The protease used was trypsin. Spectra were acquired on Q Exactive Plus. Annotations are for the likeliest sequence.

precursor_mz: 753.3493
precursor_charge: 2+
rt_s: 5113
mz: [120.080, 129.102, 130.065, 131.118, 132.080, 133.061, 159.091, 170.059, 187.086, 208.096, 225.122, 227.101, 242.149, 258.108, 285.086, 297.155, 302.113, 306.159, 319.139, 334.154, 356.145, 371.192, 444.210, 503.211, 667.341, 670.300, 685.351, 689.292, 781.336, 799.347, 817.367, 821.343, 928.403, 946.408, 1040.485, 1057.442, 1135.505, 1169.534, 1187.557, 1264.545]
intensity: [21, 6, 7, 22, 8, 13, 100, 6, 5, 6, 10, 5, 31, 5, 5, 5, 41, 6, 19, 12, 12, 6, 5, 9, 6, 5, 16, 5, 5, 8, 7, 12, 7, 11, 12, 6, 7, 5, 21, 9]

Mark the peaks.
133.061	y1 +N
319.139	y2 +W
821.343	y6
1135.505	y9 +GKE
1264.545	y10 +E
242.149	b2 +IQ
371.192	b3 +E
685.351	b6 +GKE
1040.485	b9 +PEE
1187.557	b10 +F
302.113	y2-17
225.122	b2-17
667.341	b6-18
227.101	internal EP
258.108	internal QE
306.159	internal FW-28
334.154	internal FW
356.145	internal EPE
444.210	internal EGKE
503.211	internal PEEF
689.292	internal PEEFW
120.080	imm(F)
159.091	imm(W)

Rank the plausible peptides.
IQEGKEPEEFWN
Confidence in the match: 0.99